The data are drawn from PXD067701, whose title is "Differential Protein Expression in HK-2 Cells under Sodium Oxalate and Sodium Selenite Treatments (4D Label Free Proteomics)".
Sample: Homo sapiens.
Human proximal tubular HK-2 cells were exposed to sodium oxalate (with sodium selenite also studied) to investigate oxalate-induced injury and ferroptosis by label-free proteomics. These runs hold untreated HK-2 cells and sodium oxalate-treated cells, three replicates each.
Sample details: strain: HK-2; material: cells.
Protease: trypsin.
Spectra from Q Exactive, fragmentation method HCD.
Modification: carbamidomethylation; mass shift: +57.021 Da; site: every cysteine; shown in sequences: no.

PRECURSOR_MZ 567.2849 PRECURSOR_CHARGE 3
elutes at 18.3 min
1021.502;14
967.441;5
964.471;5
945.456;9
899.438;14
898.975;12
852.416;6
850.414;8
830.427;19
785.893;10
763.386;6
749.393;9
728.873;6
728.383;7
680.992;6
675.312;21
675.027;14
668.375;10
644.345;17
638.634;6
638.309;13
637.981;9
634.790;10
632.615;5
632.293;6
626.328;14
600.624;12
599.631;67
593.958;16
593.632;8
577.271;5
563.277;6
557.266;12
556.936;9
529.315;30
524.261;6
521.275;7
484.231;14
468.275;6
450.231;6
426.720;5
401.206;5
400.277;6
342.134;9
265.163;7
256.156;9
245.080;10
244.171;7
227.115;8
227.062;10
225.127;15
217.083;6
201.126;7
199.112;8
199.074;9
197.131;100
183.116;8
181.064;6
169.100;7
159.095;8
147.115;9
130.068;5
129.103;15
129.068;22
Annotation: 129.103 is y1-H2O+, 147.115 is y1+, 159.095 is immonium W, 217.083 is a2+, 244.171 is y2+, 245.080 is b2+, 256.156 is y4-H2O++, 265.163 is y4++, 342.134 is PED internal, 400.277 is y3+, 524.261 is y12+++, 529.315 is y4+, 577.271 is y9-H2O++, 626.328 is b5+, 644.345 is y5+, 728.383 is y11++, 785.893 is y12++, 830.427 is y6+, 850.414 is precursor++, 945.456 is y7+
Assignment: EDRKPEDWDERPK (good)
PTMs: none
Formula: C72H110N22O26
Monoisotopic mass: 1698.7962 Da
Error: +21.6 ppm
Bond coverage: 10 of 12
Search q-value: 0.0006
Protein: Calnexin (CANX, P27824)
Position in protein: 280-292
Termini: one end was not made by the enzyme